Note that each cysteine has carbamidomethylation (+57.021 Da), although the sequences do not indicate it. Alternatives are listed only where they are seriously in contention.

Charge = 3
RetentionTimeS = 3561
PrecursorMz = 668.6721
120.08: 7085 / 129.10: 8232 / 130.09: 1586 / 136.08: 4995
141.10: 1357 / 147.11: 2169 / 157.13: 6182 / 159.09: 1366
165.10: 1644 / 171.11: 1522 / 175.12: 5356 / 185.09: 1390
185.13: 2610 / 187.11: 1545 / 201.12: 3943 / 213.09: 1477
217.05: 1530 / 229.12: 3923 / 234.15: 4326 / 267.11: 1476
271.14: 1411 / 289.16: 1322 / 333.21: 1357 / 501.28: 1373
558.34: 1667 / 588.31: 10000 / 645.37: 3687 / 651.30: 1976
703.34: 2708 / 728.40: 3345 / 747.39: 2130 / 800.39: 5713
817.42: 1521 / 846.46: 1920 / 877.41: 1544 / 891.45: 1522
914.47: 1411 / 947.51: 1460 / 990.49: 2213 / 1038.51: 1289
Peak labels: y1 +R 175.12; y4 +PTQ 501.28; y5 +S 588.31; y6 +D 703.34; y7 +P 800.39; b2 +AL 185.13; b6 651.30; b8 +PE 877.41; b9 +L 990.49; a2 157.13
Putative IDs: {"ALEAEHPELITPDSPTQR": "99%"}
Elemental formula: C86H138N24O31; Theoretical neutral mass: 2002.9960 Da; Precursor mass error: -0.8 ppm; Explained intensity: 35%; Bond coverage: 9 of 17; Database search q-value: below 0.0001; Protein: DNA ligase (ligA, B4EZR2); Species: Proteus mirabilis; Neutral mass: 2002.994 Da; Residues whose order the peaks leave open: A1-L2, E3-H6, P7-E8, I10-T11, P15-Q17

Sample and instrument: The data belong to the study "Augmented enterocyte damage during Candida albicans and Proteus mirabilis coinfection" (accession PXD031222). The study's record names Candida albicans and Proteus mirabilis HI4320. Conditions of this sample: strain: HI4320; medium: KBM cell culture medium; treatment: none (unconditioned medium); time: 5 h. The peptides come from proteins digested with trypsin. Note that the instrument was Q Exactive HF.